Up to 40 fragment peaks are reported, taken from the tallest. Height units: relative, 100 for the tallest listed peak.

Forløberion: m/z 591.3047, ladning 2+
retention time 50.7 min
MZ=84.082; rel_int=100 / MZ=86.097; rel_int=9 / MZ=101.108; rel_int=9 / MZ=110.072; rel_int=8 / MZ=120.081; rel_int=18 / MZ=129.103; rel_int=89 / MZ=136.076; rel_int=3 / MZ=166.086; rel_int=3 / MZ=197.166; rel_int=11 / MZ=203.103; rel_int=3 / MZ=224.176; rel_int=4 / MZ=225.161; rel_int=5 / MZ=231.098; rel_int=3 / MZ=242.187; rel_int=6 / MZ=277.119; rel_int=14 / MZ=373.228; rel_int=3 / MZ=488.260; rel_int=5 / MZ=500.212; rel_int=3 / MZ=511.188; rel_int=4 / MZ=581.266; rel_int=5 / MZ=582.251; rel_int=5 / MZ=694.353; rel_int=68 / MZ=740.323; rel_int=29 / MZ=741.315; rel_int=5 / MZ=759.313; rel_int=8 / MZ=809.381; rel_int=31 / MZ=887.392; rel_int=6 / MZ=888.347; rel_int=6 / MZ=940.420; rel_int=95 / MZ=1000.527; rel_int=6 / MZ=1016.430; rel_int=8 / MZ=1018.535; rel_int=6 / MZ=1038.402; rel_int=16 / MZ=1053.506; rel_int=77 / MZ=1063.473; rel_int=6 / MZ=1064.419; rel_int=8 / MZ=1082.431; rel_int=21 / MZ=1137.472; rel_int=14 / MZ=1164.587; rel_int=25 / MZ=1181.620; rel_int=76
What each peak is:
- y4, 581.27
- y5 +L, 694.35
- y6 +D, 809.38
- y7 +M, 940.42
- y8 +L, 1053.51
- b2 +KL, 242.19
- b3 +M, 373.23
- b4 +D, 488.26
- b8, 1000.53
- b2-H2O, 224.18
- b2-NH3, 225.16
- a1, 101.11
- imm(K-NH3), 84.08
- imm(L/I), 86.10
- imm(Y), 136.08
Best hit: KLMDLRNEY
Conf.: 99%
Chemical formula: C51H84N14O16S
Calculated mass: 1180.5910 Da
Error: +3.2 ppm
Explained intensity: 52%
Cleavages seen: 6 of 8
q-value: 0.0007
Organism: Homo sapiens

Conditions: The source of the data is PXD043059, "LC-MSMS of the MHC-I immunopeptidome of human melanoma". The sample was prepared from Homo sapiens. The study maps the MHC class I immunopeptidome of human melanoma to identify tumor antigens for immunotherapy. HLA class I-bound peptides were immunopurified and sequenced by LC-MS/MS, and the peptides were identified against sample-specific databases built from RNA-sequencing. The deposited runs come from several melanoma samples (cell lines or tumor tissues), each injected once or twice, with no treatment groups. Sample details: extract: MHC class I immunoprecipitated peptides. The peptides were analyzed without enzymatic digestion. MS/MS acquired on orbitrap.